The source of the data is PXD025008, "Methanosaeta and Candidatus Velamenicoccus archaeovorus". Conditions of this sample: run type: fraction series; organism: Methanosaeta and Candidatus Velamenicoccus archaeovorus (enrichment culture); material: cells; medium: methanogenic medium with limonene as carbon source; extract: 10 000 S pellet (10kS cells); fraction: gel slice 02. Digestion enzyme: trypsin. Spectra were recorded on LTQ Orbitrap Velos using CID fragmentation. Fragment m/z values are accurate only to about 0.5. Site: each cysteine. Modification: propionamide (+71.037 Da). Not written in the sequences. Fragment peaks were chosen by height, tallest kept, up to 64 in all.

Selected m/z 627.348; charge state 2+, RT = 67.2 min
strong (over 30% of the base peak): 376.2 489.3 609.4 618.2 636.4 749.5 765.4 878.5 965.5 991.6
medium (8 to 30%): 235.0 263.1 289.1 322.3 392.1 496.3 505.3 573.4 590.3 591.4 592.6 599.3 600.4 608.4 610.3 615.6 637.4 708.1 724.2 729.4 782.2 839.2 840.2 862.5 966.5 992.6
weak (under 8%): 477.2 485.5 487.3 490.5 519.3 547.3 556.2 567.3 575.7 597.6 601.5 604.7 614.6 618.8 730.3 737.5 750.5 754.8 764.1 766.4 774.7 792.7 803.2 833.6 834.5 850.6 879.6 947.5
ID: YVELLFLSGGR
Confidence: 0.99
Modifications: none; Elemental formula: C59H92N14O16; Monoisotopic mass: 1252.6816 Da; Bond coverage: 7 of 10; Measured neutral mass: 1252.681 Da
Marked peaks: y3 at 289.1 | y4 at 376.2 | y5 at 489.3 | y6 at 636.4 | y7 at 749.5 | y8 at 862.5 | y9 at 991.6 | y9++ at 496.3 | b2 at 263.1 | b3 at 392.1 | b4 at 505.3 | b6 at 765.4 | b7 at 878.5 | b8 at 965.5 | b4-H2O at 487.3 | b5-H2O at 600.4 | b8-H2O at 947.5 | a2 at 235.0 | a4 at 477.2 | a6 at 737.5 | a7 at 850.6 | prec-H2O++ at 618.2 | b5-H2O isotope at 601.5 | y6 isotope at 637.4 | y7 isotope at 750.5 | b6 isotope at 766.4 | b7 isotope at 879.6 | b8 isotope at 966.5 | y9 isotope at 992.6